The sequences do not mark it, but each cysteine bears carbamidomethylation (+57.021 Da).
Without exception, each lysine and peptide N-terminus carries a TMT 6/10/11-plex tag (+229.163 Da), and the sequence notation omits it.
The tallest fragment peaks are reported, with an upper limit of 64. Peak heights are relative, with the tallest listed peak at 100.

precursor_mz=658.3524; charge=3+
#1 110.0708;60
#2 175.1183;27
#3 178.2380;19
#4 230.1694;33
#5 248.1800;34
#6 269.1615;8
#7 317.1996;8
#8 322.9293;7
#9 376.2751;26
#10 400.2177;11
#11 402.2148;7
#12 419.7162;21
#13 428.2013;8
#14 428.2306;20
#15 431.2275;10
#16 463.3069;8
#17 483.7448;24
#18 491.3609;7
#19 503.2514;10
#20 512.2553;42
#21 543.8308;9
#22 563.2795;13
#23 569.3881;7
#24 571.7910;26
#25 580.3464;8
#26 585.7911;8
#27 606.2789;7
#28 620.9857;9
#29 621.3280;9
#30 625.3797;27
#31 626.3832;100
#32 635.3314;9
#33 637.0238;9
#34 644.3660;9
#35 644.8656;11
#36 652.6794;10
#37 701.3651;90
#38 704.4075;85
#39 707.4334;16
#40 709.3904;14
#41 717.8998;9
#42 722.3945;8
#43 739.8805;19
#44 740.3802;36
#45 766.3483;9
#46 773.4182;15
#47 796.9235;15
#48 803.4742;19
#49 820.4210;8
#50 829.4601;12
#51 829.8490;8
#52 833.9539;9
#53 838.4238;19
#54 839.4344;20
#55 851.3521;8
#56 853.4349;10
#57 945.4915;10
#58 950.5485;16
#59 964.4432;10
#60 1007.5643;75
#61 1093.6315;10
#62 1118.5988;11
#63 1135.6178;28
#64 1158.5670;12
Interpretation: VEAGDHQGFVPAVYVR
Probability correct: 0.90
Error: -0.8 ppm
Share of listed intensity explained: 49%
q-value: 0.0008
From protein: Spectrin alpha, erythrocytic 1 (SPTA1, A0ABI7X200)
Protein's organism: Felis catus
Measured neutral mass: 1972.035 Da
Explained peaks: immonium H = 110.07, y1 = 175.12, tag ion = 230.17, b6++ = 419.72, int(PAVY) = 431.23, b7++ = 483.74, b8-H2O++ = 503.25, b8++ = 512.26, b9++ = 585.79, precursor-NH3+++ = 652.68, b5 = 701.37, y6 = 704.41, y7 = 803.47, b6-H2O = 820.42, b6 = 838.42, b6 iso1 = 839.43, y8 = 950.55, y9 = 1007.56, y10-NH3 = 1118.60, y10 = 1135.62

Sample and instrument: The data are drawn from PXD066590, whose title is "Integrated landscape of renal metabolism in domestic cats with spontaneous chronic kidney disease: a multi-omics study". Sample from Felis catus. Sample details: material: kidney cortex. The proteins had been digested by trypsin. Data acquired on Orbitrap Fusion Lumos.